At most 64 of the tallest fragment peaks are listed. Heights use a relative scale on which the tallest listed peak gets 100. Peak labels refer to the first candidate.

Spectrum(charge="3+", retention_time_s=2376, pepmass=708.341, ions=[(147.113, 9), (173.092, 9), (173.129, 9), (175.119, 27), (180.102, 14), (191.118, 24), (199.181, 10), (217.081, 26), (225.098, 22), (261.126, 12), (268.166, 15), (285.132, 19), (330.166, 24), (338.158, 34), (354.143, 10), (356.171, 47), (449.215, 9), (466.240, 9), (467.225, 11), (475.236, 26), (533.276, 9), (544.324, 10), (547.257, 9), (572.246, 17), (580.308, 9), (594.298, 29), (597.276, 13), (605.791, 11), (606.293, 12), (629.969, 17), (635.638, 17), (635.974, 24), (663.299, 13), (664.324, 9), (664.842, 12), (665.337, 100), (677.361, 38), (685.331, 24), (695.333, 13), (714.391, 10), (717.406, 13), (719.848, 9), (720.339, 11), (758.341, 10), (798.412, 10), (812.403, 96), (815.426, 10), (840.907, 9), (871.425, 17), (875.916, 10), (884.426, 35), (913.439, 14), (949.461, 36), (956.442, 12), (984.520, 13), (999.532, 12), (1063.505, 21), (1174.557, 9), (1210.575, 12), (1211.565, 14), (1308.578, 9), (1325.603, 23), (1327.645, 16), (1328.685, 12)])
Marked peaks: 175.119 is y1 | 466.240 is y3 | 594.298 is y4 | 665.337 is y5 | 812.403 is y6 | 949.461 is y7 | 475.236 is y7²⁺ | 1063.505 is y8 | 1210.575 is y9 | 605.791 is y9²⁺ | 1325.603 is y10 | 663.299 is y10²⁺ | 719.848 is y11²⁺ | 840.907 is y13²⁺ | 884.426 is y14²⁺ | 635.638 is y15³⁺ | 356.171 is b3 | 572.246 is b5 | 685.331 is b6 | 798.412 is b7 | 913.439 is b8 | 1174.557 is b10 | 449.215 is y3-NH3 | 597.276 is y9-NH3²⁺ | 1308.578 is y10-NH3 | 875.916 is y14-NH3²⁺ | 338.158 is b3-H2O | 191.118 is a2 | 217.081 is SE internal | 225.098 is HS internal | 330.166 is SEL internal | 354.143 is HSE internal | 467.225 is HSEL internal | 606.293 is y9²⁺+i | 635.974 is y15³⁺+i
Possible peptides:
#1 AFHSELIDFNHFAQQYR: almost certain, 99%
PTMs: none | Elemental formula: C98H135N27O27 | Explained intensity: 69% | Precursor neutral mass: 2122.001 Da

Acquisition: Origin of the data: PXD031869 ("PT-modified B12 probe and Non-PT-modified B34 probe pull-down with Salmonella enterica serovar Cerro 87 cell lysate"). The analysed material came from Salmonella enterica subsp. enterica serovar Cerro. Experimental condition: strain: Cerro 87; material: cell lysate pull-down; medium: LB; treatment: PT-modified DNA probe B12 pull-down. Protease: trypsin. The data come from Q Exactive.